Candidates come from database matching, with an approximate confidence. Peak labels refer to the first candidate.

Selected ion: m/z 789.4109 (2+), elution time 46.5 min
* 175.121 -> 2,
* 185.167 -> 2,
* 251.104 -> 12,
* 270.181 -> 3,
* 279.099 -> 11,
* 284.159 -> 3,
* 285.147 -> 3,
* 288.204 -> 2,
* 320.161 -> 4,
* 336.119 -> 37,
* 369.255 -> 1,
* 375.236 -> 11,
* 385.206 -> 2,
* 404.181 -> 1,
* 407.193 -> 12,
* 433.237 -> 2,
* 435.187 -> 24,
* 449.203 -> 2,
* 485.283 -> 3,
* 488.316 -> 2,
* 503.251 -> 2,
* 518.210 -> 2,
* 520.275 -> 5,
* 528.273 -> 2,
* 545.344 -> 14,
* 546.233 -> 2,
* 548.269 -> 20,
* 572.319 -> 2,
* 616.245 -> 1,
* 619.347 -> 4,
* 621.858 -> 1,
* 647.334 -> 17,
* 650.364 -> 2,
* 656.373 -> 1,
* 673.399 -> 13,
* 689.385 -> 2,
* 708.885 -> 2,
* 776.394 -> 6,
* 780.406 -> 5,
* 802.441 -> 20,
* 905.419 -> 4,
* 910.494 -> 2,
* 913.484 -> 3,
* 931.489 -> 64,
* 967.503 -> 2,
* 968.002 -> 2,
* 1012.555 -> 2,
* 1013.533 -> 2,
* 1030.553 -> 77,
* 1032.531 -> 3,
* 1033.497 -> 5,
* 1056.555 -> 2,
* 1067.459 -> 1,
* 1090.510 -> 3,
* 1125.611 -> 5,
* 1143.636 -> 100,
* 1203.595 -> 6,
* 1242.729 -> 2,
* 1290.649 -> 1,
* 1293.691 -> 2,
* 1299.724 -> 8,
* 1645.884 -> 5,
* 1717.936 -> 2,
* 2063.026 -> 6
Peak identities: y1 (175.121), y2 (288.204), y3 (375.236), y4 (488.316), y5 (545.344), y6 (673.399), y7 (802.441), y8 (931.489), y9 (1030.553), y10 (1143.636), y10++ (572.319), y11 (1242.729), y11++ (621.858), y12 (1299.724), y12++ (650.364), b2 (279.099), b3 (336.119), b4 (435.187), b5 (548.269), b6 (647.334), b7 (776.394), b8 (905.419), b9 (1033.497), b10 (1090.510), b11 (1203.595), b12 (1290.649), y6-NH3 (656.373), y8-H2O (913.484), y9-H2O (1012.555), y9-NH3 (1013.533), y10-H2O (1125.611), a2 (251.104), a4 (407.193), a5 (520.275), a6 (619.347), p-H2O++ (780.406), GVL internal (270.181), YGV internal (320.161), GVLV internal (369.255)
Potential peptides: {"DYGVLVEEQGLSLR": "firm"}
Monoisotopic mass: 1576.8097 Da
Mass error: -1.5 ppm
Bonds covered: 12 of 13
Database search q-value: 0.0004

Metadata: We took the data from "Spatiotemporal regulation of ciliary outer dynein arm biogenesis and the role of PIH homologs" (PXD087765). Material from Trypanosoma brucei was analysed. The sample: genotype: PIH1D1 RNAi knockdown. enzyme=trypsin. The mass spectrometer used for acquisition was TripleTOF 5600.